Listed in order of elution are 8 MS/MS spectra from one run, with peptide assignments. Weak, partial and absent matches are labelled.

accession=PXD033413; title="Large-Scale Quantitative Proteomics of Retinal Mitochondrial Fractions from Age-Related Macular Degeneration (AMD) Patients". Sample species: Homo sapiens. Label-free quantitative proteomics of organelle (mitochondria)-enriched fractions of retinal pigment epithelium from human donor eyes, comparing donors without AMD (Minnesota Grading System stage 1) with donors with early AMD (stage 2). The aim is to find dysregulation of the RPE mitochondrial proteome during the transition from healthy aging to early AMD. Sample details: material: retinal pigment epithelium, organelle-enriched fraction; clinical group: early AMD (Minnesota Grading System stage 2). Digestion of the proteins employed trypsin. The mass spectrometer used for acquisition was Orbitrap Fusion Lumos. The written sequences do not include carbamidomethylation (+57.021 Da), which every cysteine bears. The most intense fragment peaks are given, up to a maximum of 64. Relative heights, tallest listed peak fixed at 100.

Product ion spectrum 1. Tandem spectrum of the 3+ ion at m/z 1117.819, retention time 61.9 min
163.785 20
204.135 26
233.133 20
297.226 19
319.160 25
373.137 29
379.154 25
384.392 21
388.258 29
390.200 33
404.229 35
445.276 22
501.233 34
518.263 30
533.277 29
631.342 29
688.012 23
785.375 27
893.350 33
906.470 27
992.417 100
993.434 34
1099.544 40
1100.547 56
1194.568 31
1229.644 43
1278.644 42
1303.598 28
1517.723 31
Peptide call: LGCQHHCVPTLDGPTCYCNSSFQLQADGK with an M+1 precursor, 0.90
Explained intensity: 42%; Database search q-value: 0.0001; Observed mass: 3350.435 Da (M+1 peak)
Peaks accounted for: [(204.135, "y2"), (319.160, "y3"), (390.200, "y4"), (518.263, "y5"), (631.342, "y6"), (906.470, "y8"), (1194.568, "y11"), (893.350, "b7"), (992.417, "b8"), (1303.598, "b11"), (501.233, "y5-NH3")]

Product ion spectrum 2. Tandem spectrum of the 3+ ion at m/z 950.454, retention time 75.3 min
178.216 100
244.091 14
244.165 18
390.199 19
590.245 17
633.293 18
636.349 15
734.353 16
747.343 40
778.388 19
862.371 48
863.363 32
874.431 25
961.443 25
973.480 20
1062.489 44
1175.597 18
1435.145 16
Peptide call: SGKGDSTLQVSSGLNENLTVN(deam)GGGWNEK, 0.90
Explained intensity: 46%; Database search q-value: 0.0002; Observed mass: 2848.340 Da
Peaks accounted for: [(390.199, "y3"), (747.343, "y7"), (862.371, "y8"), (961.443, "y9"), (1062.489, "y10"), (633.293, "b7"), (874.431, "b9"), (244.091, "internal NE")]

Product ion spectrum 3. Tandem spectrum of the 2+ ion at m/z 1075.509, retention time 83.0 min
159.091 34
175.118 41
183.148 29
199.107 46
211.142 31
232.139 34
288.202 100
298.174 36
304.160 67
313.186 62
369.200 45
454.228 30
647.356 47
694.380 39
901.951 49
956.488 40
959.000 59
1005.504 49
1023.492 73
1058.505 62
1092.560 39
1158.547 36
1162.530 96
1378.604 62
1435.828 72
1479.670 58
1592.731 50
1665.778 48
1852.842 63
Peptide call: TPVWNDDTQSYVLNFHGR with an M+1 precursor, 0.90
Explained intensity: 22%; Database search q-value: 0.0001; Observed mass: 2149.003 Da (M+1 peak)
Peaks accounted for: [(175.118, "y1"), (232.139, "y2"), (369.200, "y3"), (1092.560, "y9"), (1665.778, "y14"), (199.107, "b2"), (298.174, "b3"), (159.091, "immonium W")]

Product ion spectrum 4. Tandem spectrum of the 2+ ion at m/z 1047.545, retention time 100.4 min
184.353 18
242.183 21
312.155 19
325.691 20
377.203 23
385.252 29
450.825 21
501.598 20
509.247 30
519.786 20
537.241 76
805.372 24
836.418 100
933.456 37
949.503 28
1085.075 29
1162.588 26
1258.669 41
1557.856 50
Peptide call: HGDVGAPIADVILPGAAYTEK, 0.90
Explained intensity: 61%; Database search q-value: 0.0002; Observed mass: 2093.075 Da
Peaks accounted for: [(377.203, "y3"), (836.418, "y8"), (949.503, "y9"), (1557.856, "y15"), (537.241, "b6"), (933.456, "b10"), (1258.669, "b13"), (509.247, "a6")]

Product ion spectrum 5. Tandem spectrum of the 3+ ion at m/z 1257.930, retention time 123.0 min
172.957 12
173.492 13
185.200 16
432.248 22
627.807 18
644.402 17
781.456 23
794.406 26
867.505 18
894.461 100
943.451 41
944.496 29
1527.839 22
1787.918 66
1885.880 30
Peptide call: AYM(ox)ELVNNMLLTAELYLQWCDEATVGEITHAR with an M+1 precursor, 0.25; else AYMELVNNM(ox)LLTAELYLQWCDEATVGEITHAR with an M+1 precursor, 0.25
Same sequence; the site is what is uncertain.
Observed mass: 3770.768 Da (M+1 peak)
Peaks accounted for (top candidate): [(943.451, "y16(2+)"), (1885.880, "b16")]

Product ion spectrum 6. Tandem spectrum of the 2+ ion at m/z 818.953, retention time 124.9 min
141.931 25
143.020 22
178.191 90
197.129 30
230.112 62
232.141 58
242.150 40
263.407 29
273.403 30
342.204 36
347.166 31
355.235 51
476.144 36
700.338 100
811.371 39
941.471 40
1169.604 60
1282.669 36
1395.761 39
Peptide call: QLLLDILQPQQN(deam)GR, 0.99
Explained intensity: 50%; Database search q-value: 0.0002; Observed mass: 1635.891 Da
Peaks accounted for: [(232.141, "y2"), (347.166, "y3"), (700.338, "y6"), (1282.669, "y11"), (1395.761, "y12"), (242.150, "b2"), (355.235, "b3"), (811.371, "y7-NH3"), (342.204, "internal LLD")]

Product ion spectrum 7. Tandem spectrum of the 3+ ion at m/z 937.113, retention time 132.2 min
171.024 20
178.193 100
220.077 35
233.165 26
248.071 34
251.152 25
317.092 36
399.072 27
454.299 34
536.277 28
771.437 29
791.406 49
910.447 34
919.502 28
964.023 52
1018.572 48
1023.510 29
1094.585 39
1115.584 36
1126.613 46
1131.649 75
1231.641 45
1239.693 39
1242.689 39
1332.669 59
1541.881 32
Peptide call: CSSGSTDTSPVIDAVTHALTATTPYTR, 0.90
Explained intensity: 43%; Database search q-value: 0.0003; Observed mass: 2808.317 Da
Peaks accounted for: [(536.277, "y4"), (910.447, "y8"), (1094.585, "y10"), (1231.641, "y11"), (1332.669, "y12"), (964.023, "y18(2+)"), (1115.584, "y21(2+)"), (248.071, "b2"), (791.406, "y7-H2O"), (317.092, "b3-H2O"), (220.077, "a2")]

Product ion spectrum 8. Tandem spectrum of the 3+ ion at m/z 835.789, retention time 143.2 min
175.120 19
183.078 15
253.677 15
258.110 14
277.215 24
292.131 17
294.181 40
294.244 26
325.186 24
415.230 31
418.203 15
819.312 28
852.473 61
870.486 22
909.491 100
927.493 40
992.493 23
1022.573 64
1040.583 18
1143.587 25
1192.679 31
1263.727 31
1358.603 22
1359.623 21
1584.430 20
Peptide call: no reliable match
Observed mass: 2504.345 Da